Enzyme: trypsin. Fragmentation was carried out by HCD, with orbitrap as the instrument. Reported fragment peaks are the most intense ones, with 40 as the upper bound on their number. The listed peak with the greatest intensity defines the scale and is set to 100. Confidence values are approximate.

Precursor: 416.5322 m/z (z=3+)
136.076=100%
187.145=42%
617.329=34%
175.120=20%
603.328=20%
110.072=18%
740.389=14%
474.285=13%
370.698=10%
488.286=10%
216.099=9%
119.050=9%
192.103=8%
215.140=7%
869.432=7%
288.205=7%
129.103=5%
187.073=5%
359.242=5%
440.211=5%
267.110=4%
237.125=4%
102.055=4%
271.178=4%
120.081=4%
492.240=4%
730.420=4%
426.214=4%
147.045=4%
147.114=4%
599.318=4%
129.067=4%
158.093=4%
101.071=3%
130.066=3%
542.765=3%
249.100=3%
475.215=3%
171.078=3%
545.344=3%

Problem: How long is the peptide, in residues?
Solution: 9 residues long.

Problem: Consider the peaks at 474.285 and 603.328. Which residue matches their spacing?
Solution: The peaks are 129.043 apart, matching glutamate (E) with residue mass 129.043.

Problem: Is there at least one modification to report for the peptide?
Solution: Modifications to report: none.

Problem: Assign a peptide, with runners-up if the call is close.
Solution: YTNEHEWIR
Chance of being right: 99%

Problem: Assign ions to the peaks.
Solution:
136.076,Imm-Y
175.120,y1
603.328,y4
110.072,Imm-H
740.389,y5
474.285,y3
370.698,y5++
216.099,internal TN
869.432,y6
288.205,y2
267.110,internal EH
237.125,a2
102.055,Imm-E
271.178,y2-NH3
492.240,y7++
426.214,y6-H2O++
158.093,y1-NH3
542.765,y8++
249.100,internal EH-H2O

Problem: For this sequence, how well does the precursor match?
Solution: Taking 416.5316 as the calculated m/z, the error equals +1.3 ppm.